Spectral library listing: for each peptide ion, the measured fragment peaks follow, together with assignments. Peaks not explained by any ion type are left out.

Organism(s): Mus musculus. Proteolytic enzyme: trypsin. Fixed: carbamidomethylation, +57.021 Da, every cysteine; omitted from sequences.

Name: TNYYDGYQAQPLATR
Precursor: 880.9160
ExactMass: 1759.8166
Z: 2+
m/e | abundance | Ion
1545.729 | 8 | y13
1382.672 | 30 | y12
1219.607 | 50 | y11
1104.576 | 52 | y10
1047.561 | 13 | y9
884.491 | 42 | y8
867.471 | 5 | y8-NH3
756.435 | 40 | y7
685.400 | 22 | y6
668.373 | 5 | y6-NH3
557.340 | 91 | y5
540.312 | 7 | y5-NH3
442.160 | 7 | int. YYD
379.162 | 34 | b3
347.204 | 13 | y3
336.119 | 6 | int. YDG
292.128 | 7 | int. YQ
276.166 | 9 | y2
216.098 | 100 | b2
199.071 | 6 | b2-NH3
188.102 | 4 | a2
175.119 | 13 | y1
136.076 | 39 | imm(Y)
END
Estimated probability: 0.99

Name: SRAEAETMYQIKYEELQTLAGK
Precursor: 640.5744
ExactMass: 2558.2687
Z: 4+
m/e | abundance | Ion
1151.588 | 28 | y10
876.385 | 38 | b8
842.455 | 21 | y14²⁺
752.402 | 32 | y13-NH3²⁺
745.347 | 50 | b7
730.448 | 15 | y7
727.338 | 25 | b7-H2O
644.298 | 41 | b6
617.365 | 20 | y6
515.257 | 15 | b5
489.305 | 30 | y5
444.221 | 17 | b4
292.128 | 24 | int. YQ
275.171 | 32 | y3
243.134 | 21 | int. EL
215.139 | 30 | int. TL
204.134 | 23 | y2
147.113 | 24 | y1
136.076 | 98 | imm(Y)
129.102 | 100 | y1-H2O
104.053 | 30 | imm(M)
102.055 | 32 | imm(E)
101.071 | 18 | imm(Q)
END
Estimated probability: 0.99

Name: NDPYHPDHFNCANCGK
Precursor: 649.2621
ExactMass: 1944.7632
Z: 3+
m/e | abundance | Ion
1319.525 | 30 | y11
1107.438 | 12 | y9
970.385 | 20 | y8
858.852 | 29 | y14²⁺
823.318 | 36 | y7
728.794 | 32 | y12²⁺
719.790 | 20 | y12-H2O²⁺
709.276 | 23 | y6
660.266 | 56 | y11²⁺
572.904 | 25 | y14³⁺
554.225 | 19 | y9²⁺
549.243 | 16 | y5
478.207 | 17 | y4
398.181 | 40 | int. PYH
364.164 | 24 | y3
350.146 | 13 | int. HPD
301.128 | 18 | int. YH
230.077 | 32 | b2
204.134 | 18 | y2
202.082 | 41 | a2
147.113 | 15 | y1
136.076 | 14 | imm(Y)
129.102 | 43 | y1-H2O
120.081 | 34 | imm(F)
110.072 | 100 | imm(H)
END
Estimated probability: 0.99

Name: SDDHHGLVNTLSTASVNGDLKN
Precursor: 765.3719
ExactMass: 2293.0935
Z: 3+
m/e | abundance | Ion
1105.547 | 65 | y11
1058.465 | 22 | b10-H2O
1018.513 | 24 | y10
975.437 | 15 | b9
917.472 | 32 | y9
861.381 | 37 | b8
846.431 | 43 | y8
762.314 | 34 | b7
759.386 | 26 | y7
660.333 | 40 | y6
629.792 | 20 | b12-H2O²⁺
595.287 | 24 | b11²⁺
586.278 | 32 | b11-H2O²⁺
546.289 | 16 | y5
538.740 | 71 | b10²⁺
529.735 | 100 | b10-H2O²⁺
488.217 | 44 | b9²⁺
374.241 | 18 | y3
261.156 | 27 | y2
242.187 | 15 | int. LK
110.072 | 20 | imm(H)
END
Estimated probability: 0.99